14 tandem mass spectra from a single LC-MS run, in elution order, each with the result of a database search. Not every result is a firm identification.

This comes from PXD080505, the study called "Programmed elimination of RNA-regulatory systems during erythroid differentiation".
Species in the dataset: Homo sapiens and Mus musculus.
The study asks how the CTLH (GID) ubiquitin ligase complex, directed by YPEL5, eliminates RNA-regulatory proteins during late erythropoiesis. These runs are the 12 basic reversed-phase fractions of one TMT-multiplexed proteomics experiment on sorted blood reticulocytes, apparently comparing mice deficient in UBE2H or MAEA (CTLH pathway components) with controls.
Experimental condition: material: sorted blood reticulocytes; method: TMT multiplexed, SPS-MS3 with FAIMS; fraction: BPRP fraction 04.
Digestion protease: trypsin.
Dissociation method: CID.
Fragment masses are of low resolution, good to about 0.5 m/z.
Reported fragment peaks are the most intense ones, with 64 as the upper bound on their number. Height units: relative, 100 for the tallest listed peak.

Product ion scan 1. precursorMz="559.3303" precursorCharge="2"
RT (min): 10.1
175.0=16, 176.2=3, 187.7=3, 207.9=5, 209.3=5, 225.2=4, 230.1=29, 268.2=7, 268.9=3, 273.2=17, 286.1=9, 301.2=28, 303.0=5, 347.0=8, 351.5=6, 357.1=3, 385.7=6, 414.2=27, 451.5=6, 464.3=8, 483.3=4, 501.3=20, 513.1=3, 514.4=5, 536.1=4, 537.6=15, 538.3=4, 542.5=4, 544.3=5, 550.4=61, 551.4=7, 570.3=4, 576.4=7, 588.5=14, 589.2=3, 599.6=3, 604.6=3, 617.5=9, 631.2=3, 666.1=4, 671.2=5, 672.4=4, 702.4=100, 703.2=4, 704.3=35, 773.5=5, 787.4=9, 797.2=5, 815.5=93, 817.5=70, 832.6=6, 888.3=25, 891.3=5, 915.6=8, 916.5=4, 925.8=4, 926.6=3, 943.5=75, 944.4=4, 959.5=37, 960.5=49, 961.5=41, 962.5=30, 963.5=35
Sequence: (tmt)-ALSSNIQR
P(correct): 0.99
Error: +0.6 ppm; Cleavages seen: 7 of 7; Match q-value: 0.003
Peaks accounted for:
175.0: y1+
273.2: a1+
286.1: y2-NH3+
301.2: b1+
414.2: b2+
483.3: b3-H2O+
501.3: b3+
550.4: parent-H2O++
570.3: b4-H2O+
588.5: b4+
617.5: y5+
702.4: b5+
703.2: b5+ M+1
704.3: y6+
815.5: b6+
817.5: y7+
943.5: b7+
944.4: b7+ M+1

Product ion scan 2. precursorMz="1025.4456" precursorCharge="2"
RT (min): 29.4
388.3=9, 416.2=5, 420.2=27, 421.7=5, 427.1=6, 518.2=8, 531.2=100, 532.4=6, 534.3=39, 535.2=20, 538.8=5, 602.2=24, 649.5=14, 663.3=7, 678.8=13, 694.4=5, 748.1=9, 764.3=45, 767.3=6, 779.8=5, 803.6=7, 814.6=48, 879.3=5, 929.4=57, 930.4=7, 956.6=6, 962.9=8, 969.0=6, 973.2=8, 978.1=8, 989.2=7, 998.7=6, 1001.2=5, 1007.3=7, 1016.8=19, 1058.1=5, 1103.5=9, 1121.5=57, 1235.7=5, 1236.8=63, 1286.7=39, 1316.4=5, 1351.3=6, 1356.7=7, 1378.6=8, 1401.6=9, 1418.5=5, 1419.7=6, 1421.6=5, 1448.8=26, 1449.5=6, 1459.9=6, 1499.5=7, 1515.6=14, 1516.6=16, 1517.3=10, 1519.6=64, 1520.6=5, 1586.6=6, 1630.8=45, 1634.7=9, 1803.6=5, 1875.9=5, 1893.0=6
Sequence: (tmt)-WDAPDDELDN(deam)DNSSAR
P(correct): 0.75
Runners-up: (tmt)-WDAPDDELDNDN(deam)SSAR, probability 0.20
The peaks do not settle the modification site.
Peaks accounted for (first sequence):
388.3: a1+
416.2: b1+
420.2: y4+
531.2: b2+
532.4: b2+ M+1
534.3: y5+
602.2: b3+
649.5: y6+
764.3: y7+
814.6: b5+
879.3: y8+
929.4: b6+
930.4: b6+ M+1
1016.8: parent-H2O++
1103.5: y10-H2O+
1121.5: y10+
1236.8: y11+
1286.7: b9+
1401.6: b10+
1448.8: y13+
1499.5: b11-NH3+
1516.6: b11+
1519.6: y14+
1520.6: y14+ M+1
1630.8: b12+
1634.7: y15+
1875.9: b15+

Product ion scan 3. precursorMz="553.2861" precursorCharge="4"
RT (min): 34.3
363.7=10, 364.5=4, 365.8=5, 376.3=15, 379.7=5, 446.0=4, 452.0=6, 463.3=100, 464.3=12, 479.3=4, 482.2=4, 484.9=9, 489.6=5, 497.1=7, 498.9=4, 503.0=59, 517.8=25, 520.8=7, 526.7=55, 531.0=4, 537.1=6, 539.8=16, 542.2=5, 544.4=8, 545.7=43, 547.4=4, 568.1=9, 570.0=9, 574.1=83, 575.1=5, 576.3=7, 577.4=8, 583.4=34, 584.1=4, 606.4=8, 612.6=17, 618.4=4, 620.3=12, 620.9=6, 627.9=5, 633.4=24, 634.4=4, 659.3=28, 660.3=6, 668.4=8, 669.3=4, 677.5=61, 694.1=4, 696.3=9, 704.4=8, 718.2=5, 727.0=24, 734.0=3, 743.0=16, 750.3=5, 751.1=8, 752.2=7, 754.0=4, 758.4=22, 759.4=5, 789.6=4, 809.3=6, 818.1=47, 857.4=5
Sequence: (tmt)-NVTDVVNTC(cam)HDAGISK(tmt) + a sodium ion in place of a proton (+21.982 Da) (site open)
P(correct): 0.90
Peaks accounted for:
376.3: y1+
463.3: y2+
464.3: y2+ M+1
484.9: y11+++
544.4: b3+
570.0: y8++
576.3: y3+
620.3: y9++
633.4: y4+
634.4: y4+ M+1
659.3: b4+
660.3: b4+ M+1
668.4: y10-H2O++
677.5: y10++
704.4: y5+
727.0: y11++
758.4: b5+
759.4: b5+ M+1
818.1: b13++

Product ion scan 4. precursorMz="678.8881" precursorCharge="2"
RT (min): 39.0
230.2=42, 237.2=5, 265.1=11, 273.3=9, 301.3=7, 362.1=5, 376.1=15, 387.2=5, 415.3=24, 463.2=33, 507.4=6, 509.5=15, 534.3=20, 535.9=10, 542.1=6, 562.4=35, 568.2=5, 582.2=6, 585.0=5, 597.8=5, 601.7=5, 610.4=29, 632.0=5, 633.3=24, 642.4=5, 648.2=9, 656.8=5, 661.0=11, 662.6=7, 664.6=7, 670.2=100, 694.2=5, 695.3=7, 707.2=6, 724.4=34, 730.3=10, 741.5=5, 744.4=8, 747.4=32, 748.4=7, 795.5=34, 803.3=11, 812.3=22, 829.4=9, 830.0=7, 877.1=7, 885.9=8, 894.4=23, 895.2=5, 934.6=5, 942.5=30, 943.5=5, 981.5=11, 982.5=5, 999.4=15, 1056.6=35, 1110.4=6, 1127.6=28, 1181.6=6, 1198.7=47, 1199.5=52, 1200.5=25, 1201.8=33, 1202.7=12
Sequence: (tmt)-ANFANFSK(tmt)
P(correct): 0.99
Error: +1.0 ppm; Cleavages seen: 7 of 7; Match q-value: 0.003
Peaks accounted for:
273.3: a1+
301.3: b1+
376.1: y1+
387.2: a2+
415.3: b2+
463.2: y2+
534.3: a3+
562.4: b3+
610.4: y3+
633.3: b4+
670.2: parent-H2O++
724.4: y4+
730.3: b5-NH3+
747.4: b5+
748.4: b5+ M+1
795.5: y5+
894.4: b6+
895.2: b6+ M+1
942.5: y6+
943.5: y6+ M+1
981.5: b7+
982.5: b7+ M+1
1056.6: y7+

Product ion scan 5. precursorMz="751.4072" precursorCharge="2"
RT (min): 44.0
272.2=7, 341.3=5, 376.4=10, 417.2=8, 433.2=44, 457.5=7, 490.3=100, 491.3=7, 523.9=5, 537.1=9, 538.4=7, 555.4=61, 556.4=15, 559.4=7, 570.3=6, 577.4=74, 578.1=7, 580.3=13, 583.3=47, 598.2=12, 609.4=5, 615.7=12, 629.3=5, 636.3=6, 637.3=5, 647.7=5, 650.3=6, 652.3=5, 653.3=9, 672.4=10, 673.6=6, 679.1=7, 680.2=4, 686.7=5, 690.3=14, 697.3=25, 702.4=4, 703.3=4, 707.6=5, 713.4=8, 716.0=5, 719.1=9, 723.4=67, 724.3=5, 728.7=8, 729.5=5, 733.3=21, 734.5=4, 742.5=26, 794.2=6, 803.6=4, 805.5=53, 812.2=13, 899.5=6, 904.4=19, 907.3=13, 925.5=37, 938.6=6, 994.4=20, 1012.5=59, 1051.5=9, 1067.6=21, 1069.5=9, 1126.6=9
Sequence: SALYYVDLSGGK(tmt)
P(correct): 0.99
Error: -1.9 ppm; Cleavages seen: 9 of 11; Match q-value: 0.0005; Source protein: Acylamino-acid-releasing enzyme (Apeh, Q8R146)
Peaks accounted for:
272.2: b3+
376.4: y1+
417.2: b4-H2O+
433.2: y2+
490.3: y3+
491.3: y3+ M+1
559.4: y4-H2O+
570.3: a5+
577.4: y4+
580.3: b5-H2O+
598.2: b5+
615.7: y9++
672.4: y5-H2O+ or y10++
690.3: y5+
697.3: b6+
742.5: parent-H2O++
805.5: y6+
812.2: b7+
904.4: y7+
907.3: b8-H2O+
925.5: b8+
994.4: b9-H2O+
1012.5: b9+
1051.5: b10-H2O+
1067.6: y8+
1069.5: b10+
1126.6: b11+

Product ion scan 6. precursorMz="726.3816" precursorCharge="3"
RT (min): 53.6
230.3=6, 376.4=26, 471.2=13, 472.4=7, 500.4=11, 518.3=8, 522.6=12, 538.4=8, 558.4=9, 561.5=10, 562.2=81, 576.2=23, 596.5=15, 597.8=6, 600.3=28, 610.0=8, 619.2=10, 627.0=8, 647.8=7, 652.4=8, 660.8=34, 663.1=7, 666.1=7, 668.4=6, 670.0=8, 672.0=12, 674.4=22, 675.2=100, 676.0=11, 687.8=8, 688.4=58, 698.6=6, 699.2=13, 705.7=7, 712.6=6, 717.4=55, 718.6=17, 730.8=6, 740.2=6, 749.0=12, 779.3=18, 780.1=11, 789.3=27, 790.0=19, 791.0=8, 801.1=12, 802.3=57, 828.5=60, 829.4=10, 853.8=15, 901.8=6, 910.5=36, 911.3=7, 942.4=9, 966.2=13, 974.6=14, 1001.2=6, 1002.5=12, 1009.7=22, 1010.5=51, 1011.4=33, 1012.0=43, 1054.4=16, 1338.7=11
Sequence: (tmt)-QLEVEPEGLEPEAEK(tmt), carrying a sodium ion in place of a proton (+21.982 Da) at an undetermined site
P(correct): 0.90
Source protein: Lon protease homolog, mitochondrial (Lonp1, Q8CGK3)
Peaks accounted for:
376.4: y1+
471.2: b2+
562.2: y8++
576.2: y3+
600.3: b3+
627.0: y9++
675.2: y10++
688.4: b10++
699.2: b4+
730.8: y11-H2O++
740.2: y11++
789.3: y12++
802.3: y5+
828.5: b5+
829.4: b5+ M+1
853.8: y13++
910.5: y14++
1054.4: b7+

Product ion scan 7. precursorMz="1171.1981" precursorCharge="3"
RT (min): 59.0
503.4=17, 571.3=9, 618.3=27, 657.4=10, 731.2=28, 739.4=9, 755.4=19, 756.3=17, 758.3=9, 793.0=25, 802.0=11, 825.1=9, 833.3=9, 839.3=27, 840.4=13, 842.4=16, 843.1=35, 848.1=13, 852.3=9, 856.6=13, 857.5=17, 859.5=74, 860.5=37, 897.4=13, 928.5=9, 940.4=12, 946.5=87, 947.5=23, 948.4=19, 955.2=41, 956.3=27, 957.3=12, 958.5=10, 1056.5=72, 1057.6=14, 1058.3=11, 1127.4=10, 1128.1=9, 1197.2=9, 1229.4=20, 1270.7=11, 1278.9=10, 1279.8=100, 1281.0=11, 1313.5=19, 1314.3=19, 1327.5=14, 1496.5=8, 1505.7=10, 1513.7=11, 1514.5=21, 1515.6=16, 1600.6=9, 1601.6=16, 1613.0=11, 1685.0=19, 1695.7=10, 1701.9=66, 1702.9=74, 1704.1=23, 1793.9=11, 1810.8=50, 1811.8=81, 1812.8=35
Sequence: (tmt)-SSVDIQSPEGGDNSVPLSSIEQTPNEESS(ph)NV
P(correct): 0.45
Runners-up: (tmt)-SSVDIQSPEGGDNSVPLSSIEQTPNEES(ph)SNV, probability 0.40
The peaks do not settle the modification site.
Source protein: Glycophorin-A (Gypa, P14220)
Peaks accounted for (first sequence):
503.4: b3+
618.3: b4+
731.2: b5+
842.4: b6-NH3+ or b15-H2O++
859.5: b6+
860.5: b6+ M+1
928.5: b7-H2O+
946.5: b7+
947.5: b7+ M+1
955.2: y8+
956.3: y8+ M+1
1056.5: y9+
1057.6: y9+ M+1
1229.4: b10+
1313.5: y11+
1314.3: y11+ M+1
1327.5: b24++
1496.5: y13-NH3+
1513.7: y13+ or b27++
1600.6: y14+
1701.9: b15+
1702.9: b15+ M+1
1810.8: y16+
1811.8: y17-H3PO4+
1812.8: y17-H3PO4+ M+1

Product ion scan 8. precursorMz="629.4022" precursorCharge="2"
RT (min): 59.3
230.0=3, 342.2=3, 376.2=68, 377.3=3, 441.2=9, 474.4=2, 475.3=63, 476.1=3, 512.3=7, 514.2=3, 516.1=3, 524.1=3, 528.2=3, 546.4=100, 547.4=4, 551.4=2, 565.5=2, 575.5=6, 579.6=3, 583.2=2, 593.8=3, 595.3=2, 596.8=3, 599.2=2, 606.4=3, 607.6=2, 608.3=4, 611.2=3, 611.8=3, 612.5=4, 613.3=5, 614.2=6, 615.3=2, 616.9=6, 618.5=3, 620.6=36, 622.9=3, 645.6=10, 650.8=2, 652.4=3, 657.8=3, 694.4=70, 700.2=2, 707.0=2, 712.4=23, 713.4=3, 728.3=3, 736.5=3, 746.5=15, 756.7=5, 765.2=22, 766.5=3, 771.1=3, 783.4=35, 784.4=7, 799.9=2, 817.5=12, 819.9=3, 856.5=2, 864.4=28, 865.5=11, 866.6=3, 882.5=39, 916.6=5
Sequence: DLIVATVAVK(tmt)
P(correct): 0.99
Error: -0.7 ppm; Cleavages seen: 7 of 9; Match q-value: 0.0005; Source protein: Bifunctional purine biosynthesis protein ATIC (Atic, Q9CWJ9)
Peaks accounted for:
342.2: b3+
376.2: y1+
377.3: y1+ M+1
441.2: b4+
475.3: y2+
512.3: b5+
546.4: y3+
547.4: y3+ M+1
595.3: b6-H2O+
613.3: b6+
620.6: parent-H2O++
645.6: y4+
694.4: b7-H2O+
712.4: b7+
713.4: b7+ M+1
746.5: y5+
783.4: b8+
784.4: b8+ M+1
817.5: y6+
864.4: b9-H2O+
865.5: b9-H2O+ M+1
882.5: b9+
916.6: y7+

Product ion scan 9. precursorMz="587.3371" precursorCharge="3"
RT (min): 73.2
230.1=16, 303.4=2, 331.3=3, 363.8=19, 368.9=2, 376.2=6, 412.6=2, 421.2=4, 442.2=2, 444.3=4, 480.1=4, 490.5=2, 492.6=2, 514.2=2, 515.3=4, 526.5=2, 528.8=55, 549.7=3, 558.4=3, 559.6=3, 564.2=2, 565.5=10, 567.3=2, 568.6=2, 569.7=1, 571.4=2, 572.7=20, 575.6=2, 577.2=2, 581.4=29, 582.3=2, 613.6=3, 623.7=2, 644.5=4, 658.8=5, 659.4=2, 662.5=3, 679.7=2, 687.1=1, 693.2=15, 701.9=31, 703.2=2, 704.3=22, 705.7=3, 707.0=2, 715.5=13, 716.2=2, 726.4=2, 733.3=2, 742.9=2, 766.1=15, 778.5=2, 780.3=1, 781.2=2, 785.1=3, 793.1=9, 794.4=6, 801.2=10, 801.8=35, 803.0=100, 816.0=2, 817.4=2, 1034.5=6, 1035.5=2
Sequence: no confident match

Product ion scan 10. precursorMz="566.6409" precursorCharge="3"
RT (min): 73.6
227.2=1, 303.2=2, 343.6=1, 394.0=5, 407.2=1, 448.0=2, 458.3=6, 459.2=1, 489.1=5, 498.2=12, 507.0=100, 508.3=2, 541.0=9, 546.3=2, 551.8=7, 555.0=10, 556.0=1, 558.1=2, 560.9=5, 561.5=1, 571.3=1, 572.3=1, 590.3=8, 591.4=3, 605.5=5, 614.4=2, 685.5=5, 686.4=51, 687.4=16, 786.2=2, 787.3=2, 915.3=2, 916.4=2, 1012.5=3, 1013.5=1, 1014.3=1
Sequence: (tmt)-LDIDPE(-h2o)TITWQR
P(correct): 0.35
Runners-up: (tmt)-LDIDPET(-h2o)ITWQR, probability 0.35; (tmt)-LDIDPETIT(-h2o)WQR, probability 0.10
The peaks do not settle the modification site.
Peaks accounted for (first sequence):
303.2: y2+
394.0: y6-H2O++
448.0: b6++
507.0: y8++
555.0: b8++
560.9: parent-H2O+++
571.3: b3+
590.3: y4+
591.4: y4+ M+1
605.5: b9++
686.4: b4+
687.4: b4+ M+1
1012.5: y8+
1013.5: y8+ M+1

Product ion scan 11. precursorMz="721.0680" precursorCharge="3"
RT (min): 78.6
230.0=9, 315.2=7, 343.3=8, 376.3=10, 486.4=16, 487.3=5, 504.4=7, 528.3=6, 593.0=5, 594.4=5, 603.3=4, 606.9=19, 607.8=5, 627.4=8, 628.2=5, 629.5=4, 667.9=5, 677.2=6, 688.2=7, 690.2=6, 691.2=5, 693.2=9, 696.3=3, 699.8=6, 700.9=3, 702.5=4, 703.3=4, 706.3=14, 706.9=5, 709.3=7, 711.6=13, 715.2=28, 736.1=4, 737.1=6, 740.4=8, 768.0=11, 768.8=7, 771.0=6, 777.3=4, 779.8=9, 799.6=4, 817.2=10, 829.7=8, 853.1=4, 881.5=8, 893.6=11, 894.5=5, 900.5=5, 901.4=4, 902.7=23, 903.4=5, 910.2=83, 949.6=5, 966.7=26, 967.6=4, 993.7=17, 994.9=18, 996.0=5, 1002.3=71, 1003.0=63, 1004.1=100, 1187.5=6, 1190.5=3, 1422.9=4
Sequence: (tmt)-LGGAVLSFSEATSSVQK(tmt) with a sodium ion in place of a proton (+21.982 Da); the site is not settled
P(correct): 0.90
Peaks accounted for:
315.2: a1+
343.3: b1+
376.3: y1+
486.4: y2-H2O+
504.4: y2+
528.3: b4+
594.4: y9++
603.3: y3+
606.9: b10++
627.4: b5+
667.9: y10++
693.2: b12++
711.6: y11++
715.2: parent-H2O+++
740.4: b6+
768.0: y12++
771.0: b14-H2O++
777.3: y5+
779.8: b14++
817.2: y13++
829.7: b15++
853.1: y14++
881.5: y15++
893.6: b16++
910.2: y16++
949.6: y7+
1187.5: y9+

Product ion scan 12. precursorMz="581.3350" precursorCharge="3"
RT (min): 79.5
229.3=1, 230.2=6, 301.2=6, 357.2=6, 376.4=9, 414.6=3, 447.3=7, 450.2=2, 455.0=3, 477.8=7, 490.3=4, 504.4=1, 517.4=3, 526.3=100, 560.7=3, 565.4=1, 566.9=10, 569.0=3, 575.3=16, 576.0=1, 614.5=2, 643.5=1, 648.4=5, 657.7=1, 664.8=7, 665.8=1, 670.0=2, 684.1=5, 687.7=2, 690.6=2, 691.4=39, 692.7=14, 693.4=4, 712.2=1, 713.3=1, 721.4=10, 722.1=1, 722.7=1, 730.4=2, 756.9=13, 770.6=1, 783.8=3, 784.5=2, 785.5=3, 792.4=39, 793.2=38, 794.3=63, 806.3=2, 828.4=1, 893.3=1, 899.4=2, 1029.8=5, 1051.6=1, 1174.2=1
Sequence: (tmt)-AITGASLADIMAK(tmt) + a sodium ion in place of a proton (+21.982 Da) (site open)
P(correct): 0.90
Peaks accounted for:
301.2: b1+
376.4: y1+
447.3: y2+
517.4: b9-H2O++
526.3: b9++
575.3: parent-H2O+++
614.5: y10++
648.4: b11++
664.8: y11++
684.1: b12++
691.4: y4+
721.4: y12++
730.4: b6+
1051.6: b9+

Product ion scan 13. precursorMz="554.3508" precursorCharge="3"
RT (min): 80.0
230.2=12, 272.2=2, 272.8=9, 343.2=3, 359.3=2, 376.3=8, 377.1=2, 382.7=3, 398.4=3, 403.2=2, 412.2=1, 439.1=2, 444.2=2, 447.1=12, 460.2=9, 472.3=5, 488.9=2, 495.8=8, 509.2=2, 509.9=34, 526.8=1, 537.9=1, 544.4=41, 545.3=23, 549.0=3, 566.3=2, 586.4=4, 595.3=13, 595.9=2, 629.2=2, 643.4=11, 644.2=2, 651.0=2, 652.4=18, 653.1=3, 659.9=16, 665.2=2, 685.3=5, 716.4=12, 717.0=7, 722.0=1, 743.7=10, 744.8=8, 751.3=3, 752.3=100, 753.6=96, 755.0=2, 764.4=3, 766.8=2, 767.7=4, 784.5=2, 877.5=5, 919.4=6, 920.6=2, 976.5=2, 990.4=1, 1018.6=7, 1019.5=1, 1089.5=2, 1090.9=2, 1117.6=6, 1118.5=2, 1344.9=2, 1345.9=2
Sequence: unassigned

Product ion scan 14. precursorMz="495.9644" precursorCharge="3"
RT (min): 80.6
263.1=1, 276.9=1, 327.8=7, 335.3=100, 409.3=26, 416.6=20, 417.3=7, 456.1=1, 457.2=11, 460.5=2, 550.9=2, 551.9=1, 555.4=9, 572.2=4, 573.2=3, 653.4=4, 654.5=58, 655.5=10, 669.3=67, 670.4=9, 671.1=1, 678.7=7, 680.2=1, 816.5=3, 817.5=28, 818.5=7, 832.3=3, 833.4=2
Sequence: (tmt)-LLVVYPWT(-h2o)QR
P(correct): 0.85
Error: +0.5 ppm; Cleavages seen: 5 of 9; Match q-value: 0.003
Peaks accounted for:
327.8: b4++
335.3: y5++
409.3: b5++
416.6: y6++
457.2: y7-H2O++
550.9: b7++
555.4: b3+
572.2: y4+
654.5: b4+
655.5: b4+ M+1
669.3: y5+
670.4: y5+ M+1
817.5: b5+
818.5: b5+ M+1
832.3: y6+